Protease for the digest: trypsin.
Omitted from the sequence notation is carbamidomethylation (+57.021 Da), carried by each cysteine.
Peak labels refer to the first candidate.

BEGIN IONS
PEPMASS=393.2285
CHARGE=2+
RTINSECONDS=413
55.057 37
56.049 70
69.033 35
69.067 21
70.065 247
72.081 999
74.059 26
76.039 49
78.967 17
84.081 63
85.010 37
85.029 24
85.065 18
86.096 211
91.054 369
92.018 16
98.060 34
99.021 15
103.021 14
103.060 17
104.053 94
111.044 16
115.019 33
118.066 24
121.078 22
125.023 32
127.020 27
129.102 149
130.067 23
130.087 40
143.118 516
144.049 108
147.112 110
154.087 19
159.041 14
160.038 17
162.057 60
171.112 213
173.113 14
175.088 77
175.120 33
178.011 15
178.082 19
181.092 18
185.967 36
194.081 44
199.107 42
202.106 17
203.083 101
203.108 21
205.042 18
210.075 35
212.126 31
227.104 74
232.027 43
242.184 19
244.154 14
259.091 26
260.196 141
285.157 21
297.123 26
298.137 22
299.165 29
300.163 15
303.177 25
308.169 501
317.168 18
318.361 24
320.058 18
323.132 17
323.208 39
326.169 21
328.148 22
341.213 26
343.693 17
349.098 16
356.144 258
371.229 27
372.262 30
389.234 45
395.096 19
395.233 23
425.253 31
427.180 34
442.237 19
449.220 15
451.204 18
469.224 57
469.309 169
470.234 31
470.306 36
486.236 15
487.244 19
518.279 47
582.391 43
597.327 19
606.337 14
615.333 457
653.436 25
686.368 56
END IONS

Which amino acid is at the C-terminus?
Residue: lysine (K).

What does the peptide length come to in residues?
7 amino acid residues.

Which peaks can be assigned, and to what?
72.081: immonium V | 143.118: a2 | 308.169: y5++ | 615.333: y5 | 356.144: internal PEE | 70.065: immonium P | 171.112: b2 | 86.096: immonium L/I | 129.102: y1-H2O | 260.196: y2 | 147.112: y1 | 84.081: immonium K-NH3 | 469.224: internal PEEI | 686.368: y6 | 518.279: y4 | 389.234: y3 | 130.087: y1-NH3 | 427.180: internal APEE | 299.165: y5-H2O++ | 371.229: y3-H2O | 259.091: internal EE | 298.137: internal APE | 242.184: y2-H2O | 597.327: y5-H2O | 343.693: y6++

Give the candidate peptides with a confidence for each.
VAPEEIK, 90%